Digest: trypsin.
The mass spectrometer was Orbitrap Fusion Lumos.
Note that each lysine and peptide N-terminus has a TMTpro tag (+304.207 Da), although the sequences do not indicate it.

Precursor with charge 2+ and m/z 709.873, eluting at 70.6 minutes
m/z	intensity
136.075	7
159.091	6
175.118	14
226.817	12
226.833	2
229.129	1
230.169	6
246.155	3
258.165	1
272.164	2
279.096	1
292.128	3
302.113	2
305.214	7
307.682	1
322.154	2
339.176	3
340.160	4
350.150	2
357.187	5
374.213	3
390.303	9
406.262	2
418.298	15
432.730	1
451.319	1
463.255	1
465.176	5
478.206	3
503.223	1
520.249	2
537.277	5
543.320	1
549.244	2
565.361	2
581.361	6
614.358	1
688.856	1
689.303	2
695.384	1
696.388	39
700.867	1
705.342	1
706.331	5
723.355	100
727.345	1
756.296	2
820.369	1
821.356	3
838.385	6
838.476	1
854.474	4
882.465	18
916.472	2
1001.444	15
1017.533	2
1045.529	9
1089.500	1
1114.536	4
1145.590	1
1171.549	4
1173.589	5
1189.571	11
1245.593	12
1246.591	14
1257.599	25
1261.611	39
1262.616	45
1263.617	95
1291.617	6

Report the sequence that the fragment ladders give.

Neutral precursor mass: 1417.731 Da, from m/z 709.873 at charge 2+.

For the y series, read from the C-terminus and start from water plus a proton (19.018):
y1 175.118: +156.100 = R
y2 246.155: +71.037 = A
y3 374.213: +128.058 = Q
y4 537.277: +163.064 = Y
y5 723.355: +186.078 = W
y6 838.385: +115.030 = D
y7 1001.444: +163.059 = Y
From the final y ion to the whole peptide (MH+): 417.29 = L/I with the terminal +304.21

b ladder (N-terminus first), start = proton (1.007):
b1 418.298: +417.291 = L/I with the terminal +304.21
b2 581.361: +163.063 = Y
b3 696.388: +115.027 = D
b4 882.465: +186.077 = W
b5 1045.529: +163.064 = Y
b6 1173.589: +128.060 = Q
From the last b ion up to MH+ less water: 227.14 = possibly A + R, or L/I + N, or Q + V

Peptide: IYDWYQAR | calculated mass: 1417.731 Da. The steps do not tell L from I, so the letters chosen there are not shown by the ladders.

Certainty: high
Explained peaks: [(723.355, "y5+"), (696.388, "b3+"), (882.465, "b4+"), (418.298, "b1+"), (1001.444, "y7+"), (175.118, "y1+"), (390.303, "a1+"), (1045.529, "b5+"), (136.075, "immonium Y"), (305.214, "tag ion"), (159.091, "immonium W"), (838.385, "y6+"), (581.361, "b2+"), (706.331, "y5-NH3+"), (537.277, "y4+"), (1173.589, "b6+"), (465.176, "internal-YDW"), (357.187, "y3-NH3+"), (854.474, "a4+"), (246.155, "y2+"), (292.128, "internal-YQ"), (478.206, "internal-WYQ"), (374.213, "y3+"), (821.356, "y6-NH3+"), (520.249, "y4-NH3+"), (1017.533, "a5+"), (322.154, "internal-WY-CO"), (302.113, "internal-DW"), (549.244, "internal-WYQA"), (350.150, "internal-WY"), (700.867, "prec-H2O++"), (279.096, "internal-YD"), (1145.590, "a6+"), (820.369, "y6-H2O+"), (229.129, "y2-NH3+")]